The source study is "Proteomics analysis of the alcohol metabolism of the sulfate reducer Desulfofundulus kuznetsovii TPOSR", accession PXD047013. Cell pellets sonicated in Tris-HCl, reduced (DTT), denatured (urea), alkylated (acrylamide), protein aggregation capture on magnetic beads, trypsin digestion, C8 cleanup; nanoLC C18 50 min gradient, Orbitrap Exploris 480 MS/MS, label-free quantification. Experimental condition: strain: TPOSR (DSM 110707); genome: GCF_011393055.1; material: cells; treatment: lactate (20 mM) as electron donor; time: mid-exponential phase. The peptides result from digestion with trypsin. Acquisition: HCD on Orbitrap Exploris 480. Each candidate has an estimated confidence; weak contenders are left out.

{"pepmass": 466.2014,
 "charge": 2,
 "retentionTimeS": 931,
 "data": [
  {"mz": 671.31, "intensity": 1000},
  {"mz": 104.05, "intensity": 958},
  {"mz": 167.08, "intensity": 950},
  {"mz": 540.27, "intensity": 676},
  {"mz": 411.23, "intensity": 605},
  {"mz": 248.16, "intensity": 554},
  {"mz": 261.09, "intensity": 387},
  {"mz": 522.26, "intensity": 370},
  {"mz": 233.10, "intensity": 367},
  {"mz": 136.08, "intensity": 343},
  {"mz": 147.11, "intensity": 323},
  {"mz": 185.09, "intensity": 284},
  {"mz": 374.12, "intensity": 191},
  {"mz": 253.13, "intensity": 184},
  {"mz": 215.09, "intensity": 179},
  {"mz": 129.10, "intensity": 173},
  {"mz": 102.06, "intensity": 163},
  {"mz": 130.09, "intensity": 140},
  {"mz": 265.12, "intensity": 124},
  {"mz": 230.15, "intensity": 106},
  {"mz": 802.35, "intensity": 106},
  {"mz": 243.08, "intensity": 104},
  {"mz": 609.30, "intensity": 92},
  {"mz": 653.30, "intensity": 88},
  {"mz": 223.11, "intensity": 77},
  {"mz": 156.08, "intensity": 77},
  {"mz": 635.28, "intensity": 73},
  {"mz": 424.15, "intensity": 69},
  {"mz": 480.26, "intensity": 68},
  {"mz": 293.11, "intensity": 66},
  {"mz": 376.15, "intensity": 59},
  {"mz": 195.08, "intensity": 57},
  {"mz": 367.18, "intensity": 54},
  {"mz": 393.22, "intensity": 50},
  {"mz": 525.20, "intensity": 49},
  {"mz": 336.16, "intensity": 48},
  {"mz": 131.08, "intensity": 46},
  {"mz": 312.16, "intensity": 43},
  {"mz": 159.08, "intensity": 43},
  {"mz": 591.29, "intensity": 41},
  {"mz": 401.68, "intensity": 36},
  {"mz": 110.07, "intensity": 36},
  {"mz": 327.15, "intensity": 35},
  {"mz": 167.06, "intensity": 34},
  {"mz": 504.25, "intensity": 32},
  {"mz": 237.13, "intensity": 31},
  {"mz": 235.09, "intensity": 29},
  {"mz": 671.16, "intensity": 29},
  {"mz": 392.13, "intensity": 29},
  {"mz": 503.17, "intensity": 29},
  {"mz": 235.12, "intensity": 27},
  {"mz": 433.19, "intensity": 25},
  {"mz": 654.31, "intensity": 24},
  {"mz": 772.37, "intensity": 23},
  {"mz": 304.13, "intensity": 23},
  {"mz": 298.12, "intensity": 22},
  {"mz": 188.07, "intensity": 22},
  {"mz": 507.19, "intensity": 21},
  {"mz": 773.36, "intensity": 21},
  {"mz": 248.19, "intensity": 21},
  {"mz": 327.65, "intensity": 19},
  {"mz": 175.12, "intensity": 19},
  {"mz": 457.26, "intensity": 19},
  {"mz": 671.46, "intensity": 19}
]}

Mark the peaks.
147.11 -> y1, 248.16 -> y2, 411.23 -> y3, 540.27 -> y4, 671.31 -> y5, 336.16 -> y5^2+, 802.35 -> y6, 401.68 -> y6^2+, 261.09 -> b2, 392.13 -> b3, 129.10 -> y1-18, 130.09 -> y1-17, 230.15 -> y2-18, 393.22 -> y3-18, 522.26 -> y4-18, 653.30 -> y5-18, 327.15 -> y5-18^2+, 243.08 -> b2-18, 374.12 -> b3-18, 503.17 -> b4-18, 102.06 -> a1, 233.10 -> a2, 237.13 -> int YT-28, 265.12 -> int YT, 293.11 -> int EY, 525.20 -> int MEYT, 104.05 -> immonium M, 136.08 -> immonium Y

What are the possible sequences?
EMMEYTK
Estimated confidence: 0.99